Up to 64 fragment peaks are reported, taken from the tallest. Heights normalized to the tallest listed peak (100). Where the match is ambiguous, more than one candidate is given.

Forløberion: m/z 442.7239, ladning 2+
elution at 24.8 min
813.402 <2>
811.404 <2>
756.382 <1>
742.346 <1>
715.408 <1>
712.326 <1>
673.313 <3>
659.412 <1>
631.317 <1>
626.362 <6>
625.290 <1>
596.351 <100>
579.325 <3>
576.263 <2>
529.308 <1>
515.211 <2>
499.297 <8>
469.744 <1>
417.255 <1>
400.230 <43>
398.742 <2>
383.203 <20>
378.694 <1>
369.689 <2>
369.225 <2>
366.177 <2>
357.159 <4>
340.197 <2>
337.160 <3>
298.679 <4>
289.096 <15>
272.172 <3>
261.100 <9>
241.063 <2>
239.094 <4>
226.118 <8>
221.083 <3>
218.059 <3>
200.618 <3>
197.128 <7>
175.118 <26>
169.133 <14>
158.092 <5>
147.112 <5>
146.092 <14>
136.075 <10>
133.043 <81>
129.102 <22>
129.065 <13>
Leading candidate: AGC[+57.0215]PVPQR (99%)
Explained intensity: 78%
Cleavages seen: 6 of 7
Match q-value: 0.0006
Protein: Programmed cell death protein 7 (PDCD7, Q8N8D1)
Location: 157-164
Species: Homo sapiens
Neutral mass: 883.433 Da
What each peak is: 175.12: y1, 400.23: y3, 499.30: y4, 596.35: y5, 298.68: y5^2, 756.38: y6, 378.69: y6^2, 813.40: y7, 129.07: b2, 289.10: b3, 158.09: y1-17, 383.20: y3-17, 579.33: y5-17, 261.10: a3, 169.13: PV-28 internal, 197.13: PV internal, 218.06: GC[+57.0215] internal, 226.12: PQ internal, 357.16: C[+57.0215]PV internal, 133.04: imm C(cam)

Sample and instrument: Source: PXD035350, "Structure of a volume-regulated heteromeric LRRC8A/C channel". The study covers Homo sapiens and Mus musculus. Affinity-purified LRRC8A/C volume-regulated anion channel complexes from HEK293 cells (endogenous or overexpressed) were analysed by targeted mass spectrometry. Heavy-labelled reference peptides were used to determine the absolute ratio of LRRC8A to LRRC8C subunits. Digestion of the proteins employed trypsin. Which instrument? Orbitrap Exploris 480.